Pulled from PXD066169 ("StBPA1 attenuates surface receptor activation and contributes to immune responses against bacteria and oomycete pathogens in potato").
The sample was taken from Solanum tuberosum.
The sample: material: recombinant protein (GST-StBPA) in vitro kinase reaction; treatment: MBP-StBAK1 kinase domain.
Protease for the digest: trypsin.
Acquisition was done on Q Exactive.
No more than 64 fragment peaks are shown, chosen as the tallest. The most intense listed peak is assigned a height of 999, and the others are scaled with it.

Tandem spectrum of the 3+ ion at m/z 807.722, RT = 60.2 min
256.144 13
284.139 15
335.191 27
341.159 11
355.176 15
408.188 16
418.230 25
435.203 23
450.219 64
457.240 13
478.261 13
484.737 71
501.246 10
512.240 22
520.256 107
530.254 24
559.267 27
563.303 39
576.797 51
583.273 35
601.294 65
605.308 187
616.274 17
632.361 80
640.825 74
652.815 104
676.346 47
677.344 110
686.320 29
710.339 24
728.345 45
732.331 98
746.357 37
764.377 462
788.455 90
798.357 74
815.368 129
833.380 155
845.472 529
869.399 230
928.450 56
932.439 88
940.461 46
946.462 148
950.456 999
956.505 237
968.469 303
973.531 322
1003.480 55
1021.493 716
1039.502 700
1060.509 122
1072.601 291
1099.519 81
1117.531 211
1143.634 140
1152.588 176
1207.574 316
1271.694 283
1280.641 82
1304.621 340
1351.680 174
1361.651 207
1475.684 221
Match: NKGETAMTINGPWAWSNIDTSK (confidence 0.99)
Mods: none
Chemical formula: C105H161N29O35S
Calculated mass: 2420.1431 Da
Bond coverage: 15 of 21
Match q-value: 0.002
Protein: Maltose/maltodextrin-binding periplasmic protein (malE, P0AEX9)
Protein positions: 244-265
Species: Escherichia coli
Neutral mass: 2420.144 Da
Specificity: one end was not made by the enzyme
Residues the ladder does not order: N1-T5, T20-K22
Peak labels: 950.456 -> y8; 1021.493 -> y9; 764.377 -> y7; 1304.621 -> y11; 1207.574 -> y10; 1475.684 -> y13; 1117.531 -> b11; 1361.651 -> y12; 833.380 -> b8; 946.462 -> b9; 815.368 -> b8-H2O; 1060.509 -> b10; 677.344 -> y6; 652.815 -> y11^2; 732.331 -> b7; 932.439 -> y8-H2O; 1099.519 -> b11-H2O; 601.294 -> b6; 450.219 -> y4; 928.450 -> b9-H2O; 1003.480 -> y9-H2O; 563.303 -> y5; 746.357 -> y7-H2O; 559.267 -> b11^2; 335.191 -> y3; 530.254 -> b5; 512.240 -> b5-H2O; 408.188 -> b8-H2O^2; 355.176 -> internal PWA; 284.139 -> internal PW; 256.144 -> internal PW-CO; 341.159 -> internal GPW; 501.246 -> internal WSNI